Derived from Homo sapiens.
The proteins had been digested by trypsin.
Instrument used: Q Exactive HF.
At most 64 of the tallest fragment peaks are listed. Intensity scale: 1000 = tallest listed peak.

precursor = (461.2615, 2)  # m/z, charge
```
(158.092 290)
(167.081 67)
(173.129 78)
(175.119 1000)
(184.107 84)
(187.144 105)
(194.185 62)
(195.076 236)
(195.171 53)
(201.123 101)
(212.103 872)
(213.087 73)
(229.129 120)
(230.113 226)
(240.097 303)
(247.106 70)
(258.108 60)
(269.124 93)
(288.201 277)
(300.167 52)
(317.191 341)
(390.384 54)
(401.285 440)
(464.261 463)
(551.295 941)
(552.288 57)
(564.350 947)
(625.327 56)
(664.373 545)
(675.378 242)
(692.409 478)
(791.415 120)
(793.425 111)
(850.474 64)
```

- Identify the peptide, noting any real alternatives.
  AGTQYLLR (almost certain, 99%)

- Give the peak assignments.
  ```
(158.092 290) y1-NH3
(167.081 67) unassigned
(173.129 78) unassigned
(175.119 1000) y1
(184.107 84) unassigned
(187.144 105) unassigned
(194.185 62) unassigned
(195.076 236) unassigned
(195.171 53) unassigned
(201.123 101) unassigned
(212.103 872) b3-H2O
(213.087 73) unassigned
(229.129 120) unassigned
(230.113 226) b3
(240.097 303) unassigned
(247.106 70) unassigned
(258.108 60) unassigned
(269.124 93) unassigned
(288.201 277) y2
(300.167 52) unassigned
(317.191 341) unassigned
(390.384 54) unassigned
(401.285 440) y3
(464.261 463) unassigned
(551.295 941) unassigned
(552.288 57) unassigned
(564.350 947) y4
(625.327 56) unassigned
(664.373 545) unassigned
(675.378 242) y5-NH3
(692.409 478) y5
(791.415 120) unassigned
(793.425 111) unassigned
(850.474 64) y7
```